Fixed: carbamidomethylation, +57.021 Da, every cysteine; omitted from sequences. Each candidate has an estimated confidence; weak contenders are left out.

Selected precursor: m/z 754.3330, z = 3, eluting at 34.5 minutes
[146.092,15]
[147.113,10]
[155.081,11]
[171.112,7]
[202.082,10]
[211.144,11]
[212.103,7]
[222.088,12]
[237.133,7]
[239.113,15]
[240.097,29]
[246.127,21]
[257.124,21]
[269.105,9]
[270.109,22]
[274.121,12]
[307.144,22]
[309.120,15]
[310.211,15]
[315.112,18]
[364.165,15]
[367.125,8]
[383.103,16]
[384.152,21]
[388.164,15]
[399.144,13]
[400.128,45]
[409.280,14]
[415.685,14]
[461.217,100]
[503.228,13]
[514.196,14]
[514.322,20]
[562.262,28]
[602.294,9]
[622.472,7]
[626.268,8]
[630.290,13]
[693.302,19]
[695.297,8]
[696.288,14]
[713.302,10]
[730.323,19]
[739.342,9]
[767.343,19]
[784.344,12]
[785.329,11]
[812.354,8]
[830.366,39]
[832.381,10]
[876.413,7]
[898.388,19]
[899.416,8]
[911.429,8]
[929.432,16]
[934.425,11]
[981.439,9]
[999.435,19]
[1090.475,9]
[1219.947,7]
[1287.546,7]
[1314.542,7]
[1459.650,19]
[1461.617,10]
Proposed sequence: QQCLNSAPGDNFVHMTPGCK, 99%
Mass error: -2.3 ppm
Explained intensity: 66%
Protein match: Orotidine 5'-phosphate decarboxylase (MMYC01_201197, A0A175VS03)
Position in protein: 288-307
Neutral mass: 2259.977 Da
Termini: one end was not made by the enzyme
Order taken from the database: C3-A7, G9-F12
Peaks accounted for:
[146.092,15] = unassigned
[147.113,10] = y1
[155.081,11] = internal PG
[171.112,7] = unassigned
[202.082,10] = internal NS
[211.144,11] = unassigned
[212.103,7] = unassigned
[222.088,12] = unassigned
[237.133,7] = internal VH
[239.113,15] = b2-H2O
[240.097,29] = b2-NH3
[246.127,21] = internal CL-CO
[257.124,21] = b2
[269.105,9] = internal HM
[270.109,22] = internal PGD
[274.121,12] = internal CL
[307.144,22] = y2
[309.120,15] = unassigned
[310.211,15] = unassigned
[315.112,18] = internal PGC
[364.165,15] = y3
[367.125,8] = unassigned
[383.103,16] = unassigned
[384.152,21] = internal PGDN
[388.164,15] = internal CLN
[399.144,13] = b3-H2O
[400.128,45] = b3-NH3
[409.280,14] = unassigned
[415.685,14] = y7²⁺
[461.217,100] = y4
[503.228,13] = unassigned
[514.196,14] = unassigned
[514.322,20] = unassigned
[562.262,28] = y5
[602.294,9] = unassigned
[622.472,7] = unassigned
[626.268,8] = b5-H2O
[630.290,13] = internal PGDNFV
[693.302,19] = y6
[695.297,8] = unassigned
[696.288,14] = unassigned
[713.302,10] = b6-H2O
[730.323,19] = y13²⁺
[739.342,9] = unassigned
[767.343,19] = unassigned
[784.344,12] = b7-H2O
[785.329,11] = b7-NH3
[812.354,8] = y7-H2O
[830.366,39] = y7
[832.381,10] = unassigned
[876.413,7] = unassigned
[898.388,19] = unassigned
[899.416,8] = b8
[911.429,8] = y8-H2O
[929.432,16] = y8
[934.425,11] = unassigned
[981.439,9] = unassigned
[999.435,19] = unassigned
[1090.475,9] = unassigned
[1219.947,7] = unassigned
[1287.546,7] = y11-H2O
[1314.542,7] = b12-H2O
[1459.650,19] = y13
[1461.617,10] = unassigned

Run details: The origin of the sample is Madurella mycetomatis. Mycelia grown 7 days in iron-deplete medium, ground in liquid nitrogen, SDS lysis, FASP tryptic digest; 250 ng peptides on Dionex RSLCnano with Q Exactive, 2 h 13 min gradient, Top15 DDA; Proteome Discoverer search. Recorded for this sample: strain: MM55; material: mycelia; treatment: iron limitation; time: 7 days; medium: iron-deplete yeast nitrogen base with glucose and glutamine, pH 6.5; extract: SDS lysate, FASP tryptic digest. Proteolytic enzyme: trypsin. Spectra were recorded on Q Exactive using HCD fragmentation.